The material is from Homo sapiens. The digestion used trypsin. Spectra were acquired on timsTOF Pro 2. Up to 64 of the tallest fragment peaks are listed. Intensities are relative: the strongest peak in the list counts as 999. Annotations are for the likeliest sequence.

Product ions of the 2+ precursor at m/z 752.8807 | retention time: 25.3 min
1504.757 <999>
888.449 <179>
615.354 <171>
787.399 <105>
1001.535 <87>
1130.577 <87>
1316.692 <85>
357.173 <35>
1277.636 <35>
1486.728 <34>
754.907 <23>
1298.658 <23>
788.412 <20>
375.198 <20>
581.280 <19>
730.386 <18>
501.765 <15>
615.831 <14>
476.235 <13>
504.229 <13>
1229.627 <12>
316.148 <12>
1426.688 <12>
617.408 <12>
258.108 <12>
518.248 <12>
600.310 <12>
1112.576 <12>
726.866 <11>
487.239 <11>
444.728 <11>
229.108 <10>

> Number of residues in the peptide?
14 residues in total.

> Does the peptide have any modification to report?
Negative.

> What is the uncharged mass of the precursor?
1503.747 Da, the result of (m/z minus 1.00728) times 2.

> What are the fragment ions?
615.354: y5 | 730.386: y6 +D | 787.399: y7 +G | 888.449: y8 +T | 444.728: y8(2+) | 1001.535: y9 +L | 1130.577: y10 +E | 504.229: b5 | 1112.576: y10-18 | 1298.658: y12-18 | 258.108: b3-18 | 357.173: b4-18 | 476.235: a5 | 1504.757: p | 316.148: internal SVE

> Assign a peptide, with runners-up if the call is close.
1. STSVELTGDPNKTR [firm, 99%]

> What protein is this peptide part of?
Hydroxycarboxylic acid receptor 2 (HCAR2, Q8TDS4), residues 326 to 339 (other genes whose proteins hold it: 1).

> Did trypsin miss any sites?
Number missed: 1, directly after K12.